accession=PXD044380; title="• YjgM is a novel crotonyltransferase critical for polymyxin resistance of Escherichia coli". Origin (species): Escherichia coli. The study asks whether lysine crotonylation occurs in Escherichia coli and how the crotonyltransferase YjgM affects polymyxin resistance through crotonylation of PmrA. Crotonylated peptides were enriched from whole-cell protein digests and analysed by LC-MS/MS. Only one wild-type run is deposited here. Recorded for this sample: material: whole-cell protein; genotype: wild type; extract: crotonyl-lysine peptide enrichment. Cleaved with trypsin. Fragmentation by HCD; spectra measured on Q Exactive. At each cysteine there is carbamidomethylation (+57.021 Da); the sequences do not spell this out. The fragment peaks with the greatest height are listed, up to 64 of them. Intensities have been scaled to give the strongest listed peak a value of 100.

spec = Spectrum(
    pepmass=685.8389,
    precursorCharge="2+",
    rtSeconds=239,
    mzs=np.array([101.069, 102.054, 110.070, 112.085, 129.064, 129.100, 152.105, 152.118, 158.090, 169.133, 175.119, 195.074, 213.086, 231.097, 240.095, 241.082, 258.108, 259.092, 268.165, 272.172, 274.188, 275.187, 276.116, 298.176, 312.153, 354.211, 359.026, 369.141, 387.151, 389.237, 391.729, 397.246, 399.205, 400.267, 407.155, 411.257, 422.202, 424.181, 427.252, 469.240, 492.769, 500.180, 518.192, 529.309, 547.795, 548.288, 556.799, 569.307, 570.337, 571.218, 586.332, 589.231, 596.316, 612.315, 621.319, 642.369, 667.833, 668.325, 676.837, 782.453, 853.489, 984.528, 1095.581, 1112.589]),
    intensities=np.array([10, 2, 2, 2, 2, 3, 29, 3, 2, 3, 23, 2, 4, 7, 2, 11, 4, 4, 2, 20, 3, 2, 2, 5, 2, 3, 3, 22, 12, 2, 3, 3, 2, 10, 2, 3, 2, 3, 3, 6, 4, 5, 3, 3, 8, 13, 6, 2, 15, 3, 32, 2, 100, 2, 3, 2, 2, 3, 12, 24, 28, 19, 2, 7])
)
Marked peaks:
y1 175.119
y2 272.172
y3 400.267
y4 529.309
y5 586.332
y6 782.453
y6 2+ 391.729
y7 853.489
y7 2+ 427.252
y8 984.528
y8 2+ 492.769
y9 1112.589
y9 2+ 556.799
y10 2+ 621.319
b2 259.092
b3 387.151
b4 518.192
b5 589.231
y1-NH3 158.090
y5-NH3 569.307
y9-H2O 2+ 547.795
y9-NH3 2+ 548.288
y10-H2O 2+ 612.315
b2-H2O 241.082
b3-H2O 369.141
b4-H2O 500.180
b5-H2O 571.218
a1 102.054
a2 231.097
precursor-H2O 2+ 676.837
internal EQ 258.108
internal AK[Crotonyl] 268.165
internal MAK[Crotonyl] 399.205
imm. Q 101.069
Proposed peptide: EEQMAK[Crotonyl]GEKPR
Confidence in the match: 0.99
Close rivals: none found
Monoisotopic mass: 1369.6660 Da
Error: -2.0 ppm
Explained intensity: 59%
Backbone bonds with an ion: 10 of 10
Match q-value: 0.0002
Protein match: Glutamate--tRNA ligase (gltX, Q8XBN2)
Precursor neutral mass: 1369.663 Da